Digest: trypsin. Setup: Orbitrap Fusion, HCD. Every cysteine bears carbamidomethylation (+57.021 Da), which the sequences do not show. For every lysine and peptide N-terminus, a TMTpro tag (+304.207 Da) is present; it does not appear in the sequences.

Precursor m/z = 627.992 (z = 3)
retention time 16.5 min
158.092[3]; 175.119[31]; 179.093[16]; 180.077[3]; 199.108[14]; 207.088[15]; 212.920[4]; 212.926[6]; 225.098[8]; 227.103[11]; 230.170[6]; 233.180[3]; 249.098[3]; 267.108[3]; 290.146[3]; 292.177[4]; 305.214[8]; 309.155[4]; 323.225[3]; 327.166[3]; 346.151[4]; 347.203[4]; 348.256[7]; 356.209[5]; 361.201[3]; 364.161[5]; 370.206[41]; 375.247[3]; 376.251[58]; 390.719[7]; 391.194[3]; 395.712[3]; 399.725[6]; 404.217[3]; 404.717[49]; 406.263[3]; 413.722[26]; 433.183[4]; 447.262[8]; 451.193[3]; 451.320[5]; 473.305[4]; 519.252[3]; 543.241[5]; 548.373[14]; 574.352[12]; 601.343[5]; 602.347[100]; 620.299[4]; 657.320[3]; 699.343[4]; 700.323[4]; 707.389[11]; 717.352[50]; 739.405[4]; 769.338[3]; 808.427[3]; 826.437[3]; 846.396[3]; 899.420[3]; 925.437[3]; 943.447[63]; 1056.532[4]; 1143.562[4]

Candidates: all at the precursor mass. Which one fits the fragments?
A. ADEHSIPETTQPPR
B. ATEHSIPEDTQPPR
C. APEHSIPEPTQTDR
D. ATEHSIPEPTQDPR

C, namely APEHSIPEPTQTDR. The b and y ions that match come to 2 for A, 2 for B, 17 for C and 2 for D.

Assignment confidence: very strong
Peak identities:
m/z 158.092: y_1-NH3
m/z 175.119: y_1
m/z 199.108: internal PT
m/z 207.088: internal HS-H2O
m/z 225.098: internal HS
m/z 227.103: internal PE
m/z 249.098: internal EH-H2O
m/z 267.108: internal EH
m/z 290.146: y_2
m/z 305.214: whole tag
m/z 309.155: internal PTQ-H2O
m/z 327.166: internal PTQ
m/z 346.151: internal PEH-H2O
m/z 348.256: a_1
m/z 361.201: b_4-H2O++
m/z 364.161: internal PEH
m/z 370.206: b_4++
m/z 376.251: b_1
m/z 391.194: y_3
m/z 404.717: b_5-H2O++
m/z 413.722: b_5++
m/z 451.193: internal PEHS
m/z 473.305: b_2
m/z 519.252: y_4
m/z 543.241: internal PTQTD
m/z 574.352: a_3
m/z 602.347: b_3
m/z 620.299: y_5
m/z 699.343: y_6-H2O
m/z 700.323: y_6-NH3
m/z 717.352: y_6
m/z 739.405: b_4
m/z 808.427: b_5-H2O
m/z 826.437: b_5
m/z 846.396: y_7
m/z 925.437: y_8-H2O
m/z 943.447: y_8
m/z 1056.532: y_9
m/z 1143.562: y_10